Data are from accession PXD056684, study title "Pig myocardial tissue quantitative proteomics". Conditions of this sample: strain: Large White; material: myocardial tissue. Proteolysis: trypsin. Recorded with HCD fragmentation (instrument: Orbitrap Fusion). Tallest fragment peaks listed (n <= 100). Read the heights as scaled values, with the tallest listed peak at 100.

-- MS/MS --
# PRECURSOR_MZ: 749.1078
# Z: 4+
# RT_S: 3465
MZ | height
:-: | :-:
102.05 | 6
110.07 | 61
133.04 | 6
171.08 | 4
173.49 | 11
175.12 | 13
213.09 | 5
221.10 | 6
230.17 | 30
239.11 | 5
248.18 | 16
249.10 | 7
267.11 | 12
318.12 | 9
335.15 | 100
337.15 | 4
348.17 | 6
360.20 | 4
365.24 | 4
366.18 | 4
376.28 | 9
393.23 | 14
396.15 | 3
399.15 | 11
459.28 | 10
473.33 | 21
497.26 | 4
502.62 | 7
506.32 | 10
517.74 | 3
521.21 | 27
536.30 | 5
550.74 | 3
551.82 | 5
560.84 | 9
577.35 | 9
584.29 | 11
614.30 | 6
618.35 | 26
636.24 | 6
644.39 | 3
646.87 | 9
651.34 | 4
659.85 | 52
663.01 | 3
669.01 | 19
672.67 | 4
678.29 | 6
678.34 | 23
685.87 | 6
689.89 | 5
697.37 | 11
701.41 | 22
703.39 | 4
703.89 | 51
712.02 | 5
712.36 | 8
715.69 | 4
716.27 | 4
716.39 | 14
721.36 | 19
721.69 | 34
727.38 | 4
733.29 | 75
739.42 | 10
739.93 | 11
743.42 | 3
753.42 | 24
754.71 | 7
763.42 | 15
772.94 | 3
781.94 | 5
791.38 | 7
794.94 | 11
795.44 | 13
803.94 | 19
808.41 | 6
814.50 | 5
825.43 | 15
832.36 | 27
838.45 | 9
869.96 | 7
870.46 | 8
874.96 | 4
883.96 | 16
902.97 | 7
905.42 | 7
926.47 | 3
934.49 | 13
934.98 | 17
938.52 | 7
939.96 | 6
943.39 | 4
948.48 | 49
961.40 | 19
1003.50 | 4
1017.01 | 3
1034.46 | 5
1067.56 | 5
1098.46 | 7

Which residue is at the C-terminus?
Residue: arginine (R).

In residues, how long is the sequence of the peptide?
It contains 22 residues.

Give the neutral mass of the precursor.
M = (m/z − 1.00728) × 4 = 2992.402 Da.

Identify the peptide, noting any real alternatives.
(+229.16)-YLAADK(+229.16)DGNVTC(+57.02)EHEVPDADC(+57.02)R
Certainty: 0.99

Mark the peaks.
- 102.05: imm(E)
- 110.07: imm(H)
- 133.04: imm(C(cam))
- 175.12: y1
- 213.09: internal PD
- 230.17: cleaved tag
- 239.11: internal EH-28
- 249.10: internal EH-18
- 267.11: internal EH
- 318.12: y2-17
- 335.15: y2
- 348.17: internal HEV-18
- 365.24: a1
- 366.18: internal HEV
- 393.23: b1
- 396.15: internal EHE
- 399.15: internal PDAD
- 506.32: b2
- 521.21: y4
- 560.84: b6^2
- 577.35: b3
- 618.35: b7^2
- 636.24: y5
- 646.87: b8^2
- 678.34: b14^3
- 703.89: b9^2
- 716.27: y6-17
- 721.36: b15^3
- 721.69: b15^3 13C
- 733.29: y6
- 753.42: b10^2
- 763.42: b5
- 794.94: b11-18^2
- 795.44: b11-18^2 13C
- 803.94: b11^2
- 832.36: y7
- 874.96: b12-18^2
- 883.96: b12^2
- 939.96: b13-17^2
- 943.39: y8-18
- 948.48: b13^2
- 961.40: y8
- 1017.01: b14^2
- 1098.46: y9
Probably mixed in: (+229.16)-M(+15.99)EGDLNEM(+15.99)EIQLSHANR, 3+, precursor 750.02. Ions: y3 360.20, y4 497.26, y5 584.29, b4 678.29, y6 697.37, b5 791.38, y7 825.43, b6 905.42, y8 938.52, b7 1034.46, y9 1067.56